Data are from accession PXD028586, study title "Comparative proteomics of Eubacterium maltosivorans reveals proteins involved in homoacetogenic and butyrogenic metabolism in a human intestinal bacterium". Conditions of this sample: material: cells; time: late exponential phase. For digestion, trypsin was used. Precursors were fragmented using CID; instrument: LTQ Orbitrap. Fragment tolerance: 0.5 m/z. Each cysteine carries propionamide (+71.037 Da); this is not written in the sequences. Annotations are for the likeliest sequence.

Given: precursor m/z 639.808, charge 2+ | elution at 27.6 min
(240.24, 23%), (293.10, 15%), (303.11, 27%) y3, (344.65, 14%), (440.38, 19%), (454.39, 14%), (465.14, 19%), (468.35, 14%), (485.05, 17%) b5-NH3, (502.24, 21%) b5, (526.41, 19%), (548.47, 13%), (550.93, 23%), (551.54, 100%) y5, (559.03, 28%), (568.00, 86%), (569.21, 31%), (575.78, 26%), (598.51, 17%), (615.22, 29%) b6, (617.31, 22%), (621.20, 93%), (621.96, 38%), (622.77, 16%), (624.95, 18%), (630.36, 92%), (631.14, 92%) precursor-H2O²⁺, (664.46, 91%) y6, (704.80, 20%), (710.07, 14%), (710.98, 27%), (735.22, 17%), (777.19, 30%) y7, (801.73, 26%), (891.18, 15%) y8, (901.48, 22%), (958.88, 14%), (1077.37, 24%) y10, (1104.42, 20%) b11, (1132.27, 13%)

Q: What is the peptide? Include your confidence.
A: SNDANIITM[Oxidation]GAR - firm

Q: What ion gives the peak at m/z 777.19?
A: m/z 777.19 is labelled y7, which refers to the last 7 residues (IITMGAR), charge 1+.

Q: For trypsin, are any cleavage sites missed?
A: It has none.

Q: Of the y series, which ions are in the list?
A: y3, y5, y6, y7, y8 and y10.

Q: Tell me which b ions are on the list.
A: b5, b6 and b11.